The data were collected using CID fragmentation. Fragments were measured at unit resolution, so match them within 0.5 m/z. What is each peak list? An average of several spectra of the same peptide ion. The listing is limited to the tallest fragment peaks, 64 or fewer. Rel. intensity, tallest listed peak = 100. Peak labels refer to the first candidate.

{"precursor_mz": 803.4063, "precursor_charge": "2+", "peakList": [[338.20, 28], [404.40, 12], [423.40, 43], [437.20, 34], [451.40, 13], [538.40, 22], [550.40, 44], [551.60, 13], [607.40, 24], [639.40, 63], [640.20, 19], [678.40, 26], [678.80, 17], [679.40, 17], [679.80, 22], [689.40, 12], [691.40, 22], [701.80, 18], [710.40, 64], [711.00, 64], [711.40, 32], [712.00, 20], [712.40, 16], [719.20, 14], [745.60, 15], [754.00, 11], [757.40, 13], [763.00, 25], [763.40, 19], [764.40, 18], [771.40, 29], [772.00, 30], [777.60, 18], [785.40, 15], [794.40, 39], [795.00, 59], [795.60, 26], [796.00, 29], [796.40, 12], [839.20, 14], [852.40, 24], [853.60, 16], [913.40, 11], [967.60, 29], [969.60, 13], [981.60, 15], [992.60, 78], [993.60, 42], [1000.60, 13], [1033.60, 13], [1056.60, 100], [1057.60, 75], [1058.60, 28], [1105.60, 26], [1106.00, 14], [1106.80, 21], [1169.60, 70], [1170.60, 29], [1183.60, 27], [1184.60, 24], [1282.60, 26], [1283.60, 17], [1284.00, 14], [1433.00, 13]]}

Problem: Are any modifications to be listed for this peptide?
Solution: Yes. To report: oxidation on M7.

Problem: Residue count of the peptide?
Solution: 14 amino acid residues.

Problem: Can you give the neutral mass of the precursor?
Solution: 1604.798 Da, calculated as (m/z − 1.00728) × 2.

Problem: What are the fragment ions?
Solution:
423.40,y3 +FTR
538.40,y4 +D
639.40,y5 +T
852.40,y7 +NV
1056.60,y9 +GM(ox)
1169.60,y10 +L
1282.60,y11 +L
710.40,y12++ +H
754.00,y13++ +S
437.20,b4
550.40,b5 +L
607.40,b6 +G
967.60,b9 +M(ox)NV
1183.60,b11 +TD
794.40,parent-H2O++
551.60,b5 M+1
853.60,y7 M+1
1057.60,y9 M+1
1170.60,y10 M+1
1184.60,b11 M+1
1283.60,y11 M+1

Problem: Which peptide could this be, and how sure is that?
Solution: VSHLLGM(ox)NVTDFTR
Certainty: confident

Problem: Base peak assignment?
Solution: The peak at m/z 1056.60 is y9: the last 9 residues (GMNVTDFTR), charge 1+.

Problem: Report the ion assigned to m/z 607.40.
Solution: m/z 607.40 represents b6, namely the first 6 residues (VSHLLG), charge 1+.

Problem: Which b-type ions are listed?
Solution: b4, b5, b6, b9 and b11.

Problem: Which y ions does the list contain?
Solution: y3, y4, y5, y7, y9, y10, y11, y12 and y13.